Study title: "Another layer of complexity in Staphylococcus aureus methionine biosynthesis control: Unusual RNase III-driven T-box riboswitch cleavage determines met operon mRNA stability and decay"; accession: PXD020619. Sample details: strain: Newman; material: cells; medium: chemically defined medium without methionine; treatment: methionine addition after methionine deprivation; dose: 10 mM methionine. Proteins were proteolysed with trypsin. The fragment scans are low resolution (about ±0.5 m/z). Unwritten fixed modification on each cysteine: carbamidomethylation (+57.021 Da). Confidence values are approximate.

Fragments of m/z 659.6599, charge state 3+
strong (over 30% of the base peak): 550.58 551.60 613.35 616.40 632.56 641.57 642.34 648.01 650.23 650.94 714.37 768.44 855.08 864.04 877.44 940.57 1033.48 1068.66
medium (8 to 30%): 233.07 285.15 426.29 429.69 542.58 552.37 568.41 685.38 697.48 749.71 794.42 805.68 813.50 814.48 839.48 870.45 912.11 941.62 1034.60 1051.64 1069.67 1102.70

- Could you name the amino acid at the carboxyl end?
  K (lysine).

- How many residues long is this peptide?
  16 amino acid residues.

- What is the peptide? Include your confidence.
  1. NK(+8.01)VEHIENQYTSQENK(+8.01): firm, 99%

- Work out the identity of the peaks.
  233.07 -> b2-H2O, 429.69 -> b7^2, 550.58 -> b9^2, 613.35 -> y5, 616.40 -> b5, 632.56 -> b10^2, 697.48 -> y6-NH3, 714.37 -> y6, 749.71 -> y12^2, 814.48 -> y13^2, 855.08 -> b14^2, 864.04 -> y14^2, 877.44 -> y7, 912.11 -> b15^2